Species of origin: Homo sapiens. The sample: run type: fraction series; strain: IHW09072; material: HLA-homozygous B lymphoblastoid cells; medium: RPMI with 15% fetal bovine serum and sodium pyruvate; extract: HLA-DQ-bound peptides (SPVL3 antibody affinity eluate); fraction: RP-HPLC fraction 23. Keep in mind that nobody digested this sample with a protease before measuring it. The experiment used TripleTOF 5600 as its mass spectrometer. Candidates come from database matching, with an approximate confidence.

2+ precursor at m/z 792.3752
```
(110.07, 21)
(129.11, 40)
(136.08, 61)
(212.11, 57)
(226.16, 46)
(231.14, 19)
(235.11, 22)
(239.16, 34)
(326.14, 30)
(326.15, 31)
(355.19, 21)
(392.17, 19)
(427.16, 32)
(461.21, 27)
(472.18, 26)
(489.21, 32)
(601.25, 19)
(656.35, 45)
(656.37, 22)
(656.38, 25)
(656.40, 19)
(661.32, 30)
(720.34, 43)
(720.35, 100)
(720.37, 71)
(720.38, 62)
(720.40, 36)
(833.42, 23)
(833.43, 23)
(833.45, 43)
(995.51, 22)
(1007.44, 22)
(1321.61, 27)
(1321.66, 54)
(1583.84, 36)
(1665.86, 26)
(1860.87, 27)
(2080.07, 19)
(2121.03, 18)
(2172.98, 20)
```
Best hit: FDPNNYLPKESM(ox)L
Match confidence: 85%
Other contenders: other (prob. 15%)
Formula: C71H106N16O23S
Calculated mass: 1582.7337 Da
Matched intensity: 27%
Cleavages seen: 3 of 12
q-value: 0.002
Protein match: Apolipoprotein B-100 (APOB, P04114)
Position in protein: 661-673
Species: Homo sapiens
Residues whose order the peaks leave open: F1-D2, P3-Y6, P8-L13
Ions assigned:
- y6, 720.35
- Imm-Y, 136.08
- y11, 1321.66
- y7, 833.45
- PNNY internal, 489.21
- PNN internal, 326.14
- y11++, 661.32
- a2, 235.11